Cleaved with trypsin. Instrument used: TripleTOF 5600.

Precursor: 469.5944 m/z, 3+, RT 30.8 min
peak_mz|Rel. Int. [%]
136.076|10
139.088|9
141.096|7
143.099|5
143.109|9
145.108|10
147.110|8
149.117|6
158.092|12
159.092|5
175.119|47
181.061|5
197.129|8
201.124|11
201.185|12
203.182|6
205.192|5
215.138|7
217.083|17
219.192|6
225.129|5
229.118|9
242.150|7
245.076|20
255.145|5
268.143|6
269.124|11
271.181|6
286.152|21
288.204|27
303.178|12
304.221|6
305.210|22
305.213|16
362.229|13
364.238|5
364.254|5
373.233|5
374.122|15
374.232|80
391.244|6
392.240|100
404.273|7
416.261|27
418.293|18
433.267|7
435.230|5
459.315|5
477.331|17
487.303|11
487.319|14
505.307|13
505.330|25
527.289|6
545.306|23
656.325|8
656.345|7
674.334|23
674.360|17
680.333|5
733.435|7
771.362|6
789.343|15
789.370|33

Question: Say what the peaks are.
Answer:
- 175.119: y1
- 303.178: y2
- 416.261: y3
- 545.306: y4
- 674.360: y5
- 789.370: y6
- 392.240: b1
- 505.330: b2
- 733.435: b4
- 158.092: y1-NH3
- 286.152: y2-NH3
- 527.289: y4-H2O
- 656.345: y5-H2O
- 771.362: y6-H2O
- 487.319: b2-H2O
- 364.254: a1
- 477.331: a2
- 201.124: int. LD-CO
- 217.083: int. DE-CO
- 229.118: int. LD
- 242.150: int. LQ
- 245.076: int. DE
- 374.122: int. DEE
- 305.213: tag ion

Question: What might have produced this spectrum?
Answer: [+304.2054]-SILDEELQR [secure]

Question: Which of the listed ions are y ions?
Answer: y1, y2, y3, y4, y5 and y6.

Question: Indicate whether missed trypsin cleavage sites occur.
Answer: Zero.

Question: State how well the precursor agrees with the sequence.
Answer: Computed m/z 469.5979, giving -7.5 ppm error.

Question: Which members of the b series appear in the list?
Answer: b1, b2 and b4.